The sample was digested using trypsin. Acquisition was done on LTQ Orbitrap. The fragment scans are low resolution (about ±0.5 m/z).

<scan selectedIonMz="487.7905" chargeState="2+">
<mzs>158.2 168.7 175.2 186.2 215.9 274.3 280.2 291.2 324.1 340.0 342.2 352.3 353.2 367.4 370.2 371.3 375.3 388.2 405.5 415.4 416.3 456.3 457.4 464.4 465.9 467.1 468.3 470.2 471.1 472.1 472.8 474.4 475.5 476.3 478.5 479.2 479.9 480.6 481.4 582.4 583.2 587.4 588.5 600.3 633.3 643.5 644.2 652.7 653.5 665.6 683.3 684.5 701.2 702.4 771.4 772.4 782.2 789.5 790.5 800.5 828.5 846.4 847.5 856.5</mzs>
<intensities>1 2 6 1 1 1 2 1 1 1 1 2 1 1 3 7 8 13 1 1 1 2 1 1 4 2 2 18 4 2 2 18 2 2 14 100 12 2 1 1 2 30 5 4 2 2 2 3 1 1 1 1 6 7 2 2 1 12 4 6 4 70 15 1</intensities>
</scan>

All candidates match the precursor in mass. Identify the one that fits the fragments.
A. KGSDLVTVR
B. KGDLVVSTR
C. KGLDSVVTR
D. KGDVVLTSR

Answer: A (KGSDLVTVR).

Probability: 0.99
Fragment matches:
  175.2 y1
  370.2 b4-18
  371.3 b4-17
  375.3 y3
  388.2 b4
  456.3 y4-18
  474.4 y4
  475.5 y4 M+1
  479.2 precursor-18^2
  583.2 b6-17
  587.4 y5
  588.5 y5 M+1
  600.3 b6
  701.2 b7
  702.4 y6
  789.5 y7
  790.5 y7 M+1
  800.5 b8
  828.5 y8-18
  846.4 y8
  847.5 y8 M+1